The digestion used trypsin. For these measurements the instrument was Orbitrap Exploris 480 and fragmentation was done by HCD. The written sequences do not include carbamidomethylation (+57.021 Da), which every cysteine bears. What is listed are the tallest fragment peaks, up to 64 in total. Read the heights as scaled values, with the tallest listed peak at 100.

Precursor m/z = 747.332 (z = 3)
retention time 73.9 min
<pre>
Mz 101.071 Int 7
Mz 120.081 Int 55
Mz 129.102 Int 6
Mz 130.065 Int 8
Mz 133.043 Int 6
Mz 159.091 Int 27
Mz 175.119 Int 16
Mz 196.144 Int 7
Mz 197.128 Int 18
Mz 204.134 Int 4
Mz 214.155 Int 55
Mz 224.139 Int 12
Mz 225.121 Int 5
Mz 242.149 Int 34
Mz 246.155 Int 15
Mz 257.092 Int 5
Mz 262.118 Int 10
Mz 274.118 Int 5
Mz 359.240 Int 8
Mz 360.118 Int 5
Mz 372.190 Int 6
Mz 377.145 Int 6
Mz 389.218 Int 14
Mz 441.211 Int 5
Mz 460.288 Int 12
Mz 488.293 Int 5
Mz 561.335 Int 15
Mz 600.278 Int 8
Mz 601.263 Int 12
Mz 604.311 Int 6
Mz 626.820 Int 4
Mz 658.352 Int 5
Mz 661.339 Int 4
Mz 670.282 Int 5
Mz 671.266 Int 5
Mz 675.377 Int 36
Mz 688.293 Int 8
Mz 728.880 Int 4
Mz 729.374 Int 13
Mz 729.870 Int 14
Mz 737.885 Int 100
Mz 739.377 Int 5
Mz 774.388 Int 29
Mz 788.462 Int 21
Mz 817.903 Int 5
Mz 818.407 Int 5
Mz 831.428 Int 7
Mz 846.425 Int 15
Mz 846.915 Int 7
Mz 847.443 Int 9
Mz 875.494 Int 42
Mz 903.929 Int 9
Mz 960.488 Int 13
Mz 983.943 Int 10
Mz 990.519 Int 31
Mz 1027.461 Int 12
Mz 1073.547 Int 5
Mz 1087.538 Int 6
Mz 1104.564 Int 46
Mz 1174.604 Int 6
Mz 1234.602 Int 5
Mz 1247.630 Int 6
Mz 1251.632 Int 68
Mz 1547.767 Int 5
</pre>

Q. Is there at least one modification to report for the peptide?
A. No modification to report.

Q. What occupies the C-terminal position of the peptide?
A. R (arginine).

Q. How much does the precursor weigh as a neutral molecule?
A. It is 2238.974 Da, since (m/z − 1.00728) × 3 gives that value.

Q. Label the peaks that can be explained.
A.
y1 175.119
y7 831.428
y10 1174.604
y11^2 661.339
y13 1547.767
y13^2 774.388
y14^2 817.903
y16^2 903.929
y17^2 983.943
y18^2 1027.461
b2 274.118
imm(F) 120.081
imm(C(cam)) 133.043
imm(W) 159.091

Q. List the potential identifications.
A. WSCDGSPEFTIENIDKADR
Confidence: 99%
Probably co-isolated: QLFNDSLNTTLAR/2 at m/z 746.89, with b2 242.149, y2 246.155, y3 359.240, b3 389.218, y4 460.288, y5 561.335, y6 675.377, y7 788.462, b7 818.407, y8 875.494, y9 990.519, y10 1104.564, b11 1247.630, y11 1251.632